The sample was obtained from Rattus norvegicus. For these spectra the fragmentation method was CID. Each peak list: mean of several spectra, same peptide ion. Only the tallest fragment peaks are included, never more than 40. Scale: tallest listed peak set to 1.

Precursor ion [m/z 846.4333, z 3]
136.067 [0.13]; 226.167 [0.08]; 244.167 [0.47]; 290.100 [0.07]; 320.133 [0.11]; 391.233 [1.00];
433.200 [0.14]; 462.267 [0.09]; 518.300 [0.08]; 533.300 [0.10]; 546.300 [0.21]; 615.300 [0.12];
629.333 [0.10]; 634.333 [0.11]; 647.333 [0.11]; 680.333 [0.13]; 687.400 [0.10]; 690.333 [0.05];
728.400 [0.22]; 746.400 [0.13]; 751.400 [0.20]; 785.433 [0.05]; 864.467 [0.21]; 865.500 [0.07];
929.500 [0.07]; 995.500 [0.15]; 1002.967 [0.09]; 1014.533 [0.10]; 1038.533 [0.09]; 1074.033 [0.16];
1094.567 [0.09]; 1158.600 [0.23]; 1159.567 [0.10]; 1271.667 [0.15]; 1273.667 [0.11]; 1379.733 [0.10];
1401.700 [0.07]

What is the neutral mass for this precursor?
The m/z less the proton mass (1.00728), all multiplied by 3, is 2536.278 Da.

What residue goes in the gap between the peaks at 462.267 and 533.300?
The spacing comes out at 71.033. That corresponds to alanine (A), residue mass 71.037.

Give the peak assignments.
244.167: y(2), 391.233: y(3), 462.267: y(4), 533.300: y(5), 680.333: y(6), 751.400: y(7), 864.467: y(8), 995.500: y(9), 1158.600: y(10), 1271.667: y(11), 320.133: b(3), 433.200: b(4), 546.300: b(5), 647.333: b(6), 746.400: b(7), 1379.733: b(14), 1094.567: y(10)-CH4SO, 629.333: b(6)-H2O, 728.400: b(7)-H2O, 785.433: b(8)-H2O, 1014.533: b(11)-H2O, 518.300: a(5)

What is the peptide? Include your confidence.
ATM[+15.9949]LLTVGGTAYAIYMLAM[+15.9949]AAFPK
P(correct): 99%

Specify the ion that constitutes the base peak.
At m/z 391.233 the ion is y(3), which denotes the last 3 residues (FPK), charge 1+.